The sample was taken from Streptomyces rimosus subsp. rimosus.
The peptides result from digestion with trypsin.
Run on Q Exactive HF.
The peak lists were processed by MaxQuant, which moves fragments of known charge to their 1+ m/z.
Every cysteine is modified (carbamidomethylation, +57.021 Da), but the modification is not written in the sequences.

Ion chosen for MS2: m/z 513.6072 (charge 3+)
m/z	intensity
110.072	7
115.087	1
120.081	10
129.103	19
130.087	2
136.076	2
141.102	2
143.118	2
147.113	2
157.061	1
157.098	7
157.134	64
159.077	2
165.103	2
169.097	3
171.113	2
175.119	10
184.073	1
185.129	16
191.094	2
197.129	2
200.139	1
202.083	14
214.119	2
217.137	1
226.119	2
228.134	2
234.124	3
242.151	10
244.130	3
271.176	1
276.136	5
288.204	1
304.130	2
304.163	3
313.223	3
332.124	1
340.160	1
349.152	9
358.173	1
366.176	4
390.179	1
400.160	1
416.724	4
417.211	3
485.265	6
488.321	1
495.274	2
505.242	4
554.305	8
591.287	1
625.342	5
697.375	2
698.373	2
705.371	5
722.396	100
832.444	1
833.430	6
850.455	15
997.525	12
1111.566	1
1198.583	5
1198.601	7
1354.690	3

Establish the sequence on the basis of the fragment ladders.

A precursor at m/z 513.6072 with charge 3+ means a neutral mass of 1537.800 Da.

y ions: C-terminus first, starting mass water plus a proton (19.018):
y1 175.119: +156.101 = R
y2 304.163: +129.044 = E
y4 554.305: +250.142 = tentatively H + L/I, order unknown
y5 625.342: +71.037 = A
y6 722.396: +97.054 = P
y7 850.455: +128.059 = Q
y8 997.525: +147.070 = F
y9 1111.566: +114.041 = N
y10 1198.601: +87.035 = S
y ion 1354.690: +156.089 = tentatively R, or G + V, order unknown
Gap from the last y ion to MH+: 184.12 = tentatively A + L/I, order unknown

b ions in order from the N-terminus, measured from a proton (1.007):
b2 185.129: +184.122 = tentatively A + L/I, order unknown
b3 242.151: +57.022 = G

b 242.151 plus y 1198.601 differs from the neutral mass plus two protons by 99.06 = V

What the steps support is (184.122 Da)GVSNFQPA(250.142 Da)ER; they leave the rest open.

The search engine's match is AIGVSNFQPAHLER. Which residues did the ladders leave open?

The gap of 184.122 is AI, calculated 184.121.
The gap of 250.142 is HL, calculated 250.143.
Its calculated mass is 1537.800 Da, and the precursor gives 1537.800.

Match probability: 99%
Fragment ions: y1+ +R = 175.119, y2+ +E = 304.163, y4+ +HL = 554.305, y5+ +A = 625.342, y6+ +P = 722.396, y7+ +Q = 850.455, y8+ +F = 997.525, y9+ +N = 1111.566, y10+ +S = 1198.601, y12+ +GV = 1354.690, b2+ +AI = 185.129, b3+ +G = 242.151, y6-NH3+ = 705.371, y7-H2O+ = 832.444, y7-NH3+ = 833.430, y7-H2O++ = 416.724, y10-NH3++ = 591.287, a2+ = 157.134, int(GV-CO) = 129.103, int(PA-CO) = 141.102, int(IG-CO) = 143.118, int(GV) = 157.098, int(PA) = 169.097, int(IG) = 171.113, int(SN-H2O) = 184.073, int(SN) = 202.083, int(QP) = 226.119, int(GVS) = 244.130, int(FQ) = 276.136, int(SNF) = 349.152, int(GVSN) = 358.173, int(NFQ) = 390.179, imm H = 110.072, imm F = 120.081